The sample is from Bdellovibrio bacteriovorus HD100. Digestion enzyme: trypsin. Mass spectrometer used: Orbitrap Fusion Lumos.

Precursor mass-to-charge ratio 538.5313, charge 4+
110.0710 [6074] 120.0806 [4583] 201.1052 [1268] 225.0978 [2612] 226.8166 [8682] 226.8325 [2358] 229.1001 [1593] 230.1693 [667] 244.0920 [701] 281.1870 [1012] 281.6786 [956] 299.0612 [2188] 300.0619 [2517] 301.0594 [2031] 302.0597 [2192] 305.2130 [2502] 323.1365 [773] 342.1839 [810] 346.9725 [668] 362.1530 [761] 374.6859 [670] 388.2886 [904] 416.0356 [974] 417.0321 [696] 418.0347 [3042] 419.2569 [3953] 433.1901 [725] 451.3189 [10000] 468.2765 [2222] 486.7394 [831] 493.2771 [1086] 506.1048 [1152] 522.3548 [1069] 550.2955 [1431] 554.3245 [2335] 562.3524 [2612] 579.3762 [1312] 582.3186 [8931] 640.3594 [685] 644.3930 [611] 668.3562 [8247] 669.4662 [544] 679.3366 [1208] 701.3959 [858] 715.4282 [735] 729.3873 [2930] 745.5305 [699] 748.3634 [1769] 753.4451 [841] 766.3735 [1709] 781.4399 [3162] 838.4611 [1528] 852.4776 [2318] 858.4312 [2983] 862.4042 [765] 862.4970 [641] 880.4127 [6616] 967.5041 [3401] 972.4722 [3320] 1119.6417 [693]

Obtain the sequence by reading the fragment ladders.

Neutral mass 2150.096 Da (precursor m/z 538.5313, 4+).

y ions, from the C-terminus, starting at water plus a proton (19.018):
y1 451.3189: +432.3011 = K(+304.21)
y2 579.3762: +128.0573 = Q
y4 781.4399: +202.0637 = maybe A + M, or C + V, or D + S; order not shown
y5 838.4611: +57.0212 = G
Spacing between the final y ion and MH+: 1312.64 = a gap that this step does not resolve

b ladder from the N-terminus, baseline proton = 1.007:
b1 419.2569: +418.2496 = N with the terminal +304.21
b2 582.3186: +163.0617 = Y
b3 729.3873: +147.0687 = F
b4 858.4312: +129.0439 = E
b5 972.4722: +114.0410 = N

Joining the ladders at b 972.4722 and y 838.4611: 341.18 = a gap that this step does not resolve

Partial sequence: (tmtpro)-NYFEN[gap 341.18]G[gap 202.0637]QK(tmtpro).

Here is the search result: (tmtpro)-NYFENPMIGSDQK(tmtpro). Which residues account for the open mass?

PMI weighs 341.177, for the gap of 341.18.
SD weighs 202.059, for the gap of 202.0637.
Calculated mass 2150.096 Da; observed 2150.096 Da.

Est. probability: 0.99
Ions assigned: imm F at 120.0806, y2-NH3++ at 281.6786, whole tag at 305.2130, int PMI at 342.1839, b1 at 419.2569, y1 at 451.3189, a2 at 554.3245, y2-NH3 at 562.3524, y2 at 579.3762, b2 at 582.3186, a3 at 701.3959, b3 at 729.3873, y4 at 781.4399, y5 at 838.4611, b4 at 858.4312, b5 at 972.4722